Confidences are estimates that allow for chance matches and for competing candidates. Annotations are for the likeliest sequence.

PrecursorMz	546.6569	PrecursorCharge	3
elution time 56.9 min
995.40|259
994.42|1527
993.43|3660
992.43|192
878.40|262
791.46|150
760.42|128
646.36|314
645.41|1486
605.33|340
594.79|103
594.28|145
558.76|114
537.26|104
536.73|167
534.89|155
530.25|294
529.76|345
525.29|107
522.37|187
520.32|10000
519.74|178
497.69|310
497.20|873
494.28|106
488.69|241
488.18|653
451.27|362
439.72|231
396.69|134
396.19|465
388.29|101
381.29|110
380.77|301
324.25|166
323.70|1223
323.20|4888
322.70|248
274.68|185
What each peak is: y1 +K(tmtpro) (451.27); y4 +SRP (791.46); y4(2+) (396.19); y5 +S (878.40); y5(2+) (439.72); y6 +D (993.43); y6(2+) (497.20); b3 +(tmtpro)-RPS (645.41); b3(2+) (323.20); b4(2+) +D (380.77); y6-18(2+) (488.18); b3 M+1 (646.36); y6 M+1 (994.42)
Best match: (tmtpro)-RPSDSSRPK(tmtpro) (confidence 98%)
Mods: a TMTpro tag on the N-terminus and a TMTpro tag on K9; Error: -1.1 ppm; Cleavages seen: 4 of 8; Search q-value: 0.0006; Protein: SNW domain-containing protein 1 (SNW1, H9FRI9); Position in protein: 516-524; Species: Macaca mulatta; Measured neutral mass: 1636.949 Da; Residues the ladder does not order: R1-S3, S6-P8

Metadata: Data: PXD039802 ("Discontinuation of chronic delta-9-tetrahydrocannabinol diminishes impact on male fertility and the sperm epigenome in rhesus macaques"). Sample origin: Macaca mulatta. Sample conditions: run type: fraction series; material: seminal fluid; mixed conditions: pre-THC, moderate THC, heavy THC and post-discontinuation samples plus pooled reference. Peptides were generated by digestion with trypsin. These spectra were measured on Orbitrap Fusion. Fragments were measured at unit resolution, so match them within 0.5 m/z.